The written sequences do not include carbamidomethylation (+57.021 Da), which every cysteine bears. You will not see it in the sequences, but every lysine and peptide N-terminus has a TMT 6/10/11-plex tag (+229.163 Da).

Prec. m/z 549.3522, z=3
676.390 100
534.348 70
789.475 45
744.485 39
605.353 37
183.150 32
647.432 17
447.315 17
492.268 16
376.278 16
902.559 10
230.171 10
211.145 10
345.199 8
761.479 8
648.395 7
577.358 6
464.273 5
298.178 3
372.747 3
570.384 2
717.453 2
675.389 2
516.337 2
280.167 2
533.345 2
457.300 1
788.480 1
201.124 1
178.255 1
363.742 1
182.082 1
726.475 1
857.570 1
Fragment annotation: 376.28 (y1), 447.32 (y2), 534.35 (y3), 647.43 (y4), 744.49 (y5), 372.75 (y5^2), 857.57 (y6), 345.20 (b1), 492.27 (b2), 605.35 (b3), 676.39 (b4), 789.48 (b5), 902.56 (b6), 516.34 (y3-H2O), 726.48 (y5-H2O), 363.74 (y5-H2O^2), 464.27 (a2), 577.36 (a3), 648.40 (a4), 761.48 (a5), 183.15 (int. LP-CO), 201.12 (int. IS), 211.15 (int. LP), 280.17 (int. PIS-H2O), 298.18 (int. PIS), 230.17 (tag ion)
Sequences that fit:
1. DFLAILPISAK (confidence 0.99)
Mods: only the fixed ones
Elemental formula: C73[13C]8H134N14[15N]2O19
Theoretical neutral mass: 1645.0220 Da
Mass error: +7.7 ppm
Species: Desulfitobacterium hafniense
Neutral mass: 1645.035 Da
Stretches of unproven order: none

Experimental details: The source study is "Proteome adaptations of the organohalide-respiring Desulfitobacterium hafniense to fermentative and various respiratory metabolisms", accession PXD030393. Sample organism: Desulfitobacterium hafniense DCB-2. Conditions of this sample: strain: DCB-2; material: cells; extract: OFF-Gel peptide fraction; fraction: 06. The peptides result from digestion with trypsin. Instrument: Orbitrap Fusion Lumos (fragmentation by HCD).